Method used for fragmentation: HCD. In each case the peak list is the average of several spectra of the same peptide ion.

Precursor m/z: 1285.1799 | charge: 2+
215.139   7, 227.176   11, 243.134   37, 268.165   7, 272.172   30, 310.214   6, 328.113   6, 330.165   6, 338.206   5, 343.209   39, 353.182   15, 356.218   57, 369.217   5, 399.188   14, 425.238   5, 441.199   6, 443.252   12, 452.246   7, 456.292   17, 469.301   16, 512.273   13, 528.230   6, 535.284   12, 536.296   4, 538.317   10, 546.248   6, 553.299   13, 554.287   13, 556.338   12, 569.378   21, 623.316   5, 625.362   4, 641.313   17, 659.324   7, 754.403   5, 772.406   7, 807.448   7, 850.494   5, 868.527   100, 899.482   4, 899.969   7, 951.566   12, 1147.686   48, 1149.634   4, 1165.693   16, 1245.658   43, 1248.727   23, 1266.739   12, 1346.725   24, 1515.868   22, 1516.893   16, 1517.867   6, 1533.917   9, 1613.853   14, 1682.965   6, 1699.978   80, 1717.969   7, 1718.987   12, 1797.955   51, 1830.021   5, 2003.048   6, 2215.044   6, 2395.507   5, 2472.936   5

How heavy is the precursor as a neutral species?
2568.345 Da, i.e. (m/z − 1.00728) × 2.

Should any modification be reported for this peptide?
Yes, the peptide is modified: phosphorylation on T16.

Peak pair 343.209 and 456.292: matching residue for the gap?
Here the gap is 113.083, a match for leucine or isoleucine (L/I) with its residue mass of 113.084.

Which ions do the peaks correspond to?
* 272.17 = y2+
* 343.21 = y3+
* 456.29 = y4+
* 569.38 = y5+
* 868.53 = y8+
* 1245.66 = y11+
* 1346.73 = y12+
* 1613.85 = y15+
* 807.45 = y15++
* 1797.96 = y17+
* 899.48 = y17++
* 243.13 = b2+
* 356.22 = b3+
* 469.30 = b4+
* 556.34 = b5+
* 772.41 = b7+
* 951.57 = y9-H3PO4+
* 1147.69 = y11-H3PO4+
* 1248.73 = y12-H3PO4+
* 1699.98 = y17-H3PO4+
* 338.21 = b3-H2O+
* 538.32 = b5-H2O+
* 625.36 = b6-H2O+
* 754.40 = b7-H2O+
* 215.14 = a2+
* 227.18 = internal-LI
* 268.17 = internal-PAV
* 353.18 = internal-PSPA
* 369.22 = internal-PAVT
* 452.25 = internal-PSPAV
* 553.30 = internal-PSPAVT
* 899.97 = y17++ 13C

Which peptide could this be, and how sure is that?
ELILSSEPSPAVTPVT[Phospho]PTTLIAPR (99%)

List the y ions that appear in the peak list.
y2, y3, y4, y5, y8, y11, y12, y15 and y17.